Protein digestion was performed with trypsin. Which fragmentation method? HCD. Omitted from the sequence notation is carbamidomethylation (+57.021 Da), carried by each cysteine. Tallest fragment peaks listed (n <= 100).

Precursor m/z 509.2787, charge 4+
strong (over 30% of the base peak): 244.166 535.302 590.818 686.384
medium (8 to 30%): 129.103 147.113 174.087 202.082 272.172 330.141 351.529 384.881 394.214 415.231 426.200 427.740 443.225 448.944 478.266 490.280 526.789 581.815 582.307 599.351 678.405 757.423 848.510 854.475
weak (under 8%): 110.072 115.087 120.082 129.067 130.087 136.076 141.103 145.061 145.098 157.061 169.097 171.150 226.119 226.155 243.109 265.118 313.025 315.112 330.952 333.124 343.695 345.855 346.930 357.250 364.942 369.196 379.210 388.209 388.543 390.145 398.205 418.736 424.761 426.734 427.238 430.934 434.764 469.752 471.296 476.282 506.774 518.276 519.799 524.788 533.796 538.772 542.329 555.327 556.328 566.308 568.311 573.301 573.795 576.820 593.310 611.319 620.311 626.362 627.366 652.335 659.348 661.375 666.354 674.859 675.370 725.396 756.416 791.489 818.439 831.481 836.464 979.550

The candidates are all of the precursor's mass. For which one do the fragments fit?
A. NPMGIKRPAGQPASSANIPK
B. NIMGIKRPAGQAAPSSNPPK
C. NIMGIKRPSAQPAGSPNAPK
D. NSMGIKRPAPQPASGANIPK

NSMGIKRPAPQPASGANIPK, choice D. In terms of matched b and y ions, the counts are 7 for A, 4 for B, 3 for C and 21 for D.

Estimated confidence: 99%
Labelled peaks: 147.113 (y1 +K), 244.166 (y2 +P), 357.250 (y3 +I), 471.296 (y4 +N), 542.329 (y5 +A), 599.351 (y6 +G), 686.384 (y7 +S), 343.695 (y7 2+), 757.423 (y8 +A), 379.210 (y8 2+), 854.475 (y9 +P), 427.740 (y9 2+), 202.082 (b2 +NS), 333.124 (b3 +M), 390.145 (b4 +G), 394.214 (b7 2+ +IKR), 478.266 (b9 2+ +PA), 526.789 (b10 2+ +P), 351.529 (b10 3+), 590.818 (b11 2+ +Q), 674.859 (b13 2+ +PA), 129.103 (y1-H2O), 130.087 (y1-NH3), 226.155 (y2-H2O), 836.464 (y9-H2O), 418.736 (y9-H2O 2+), 315.112 (b3-H2O), 469.752 (b9-NH3 2+), 518.276 (b10-NH3 2+), 581.815 (b11-H2O 2+), 582.307 (b11-NH3 2+), 666.354 (b13-NH3 2+), 174.087 (a2), 129.067 (internal GA), 141.103 (internal PA-CO), 145.061 (internal SG), 169.097 (internal PA), 226.119 (internal PQ), 243.109 (internal GAN), 330.141 (internal SGAN)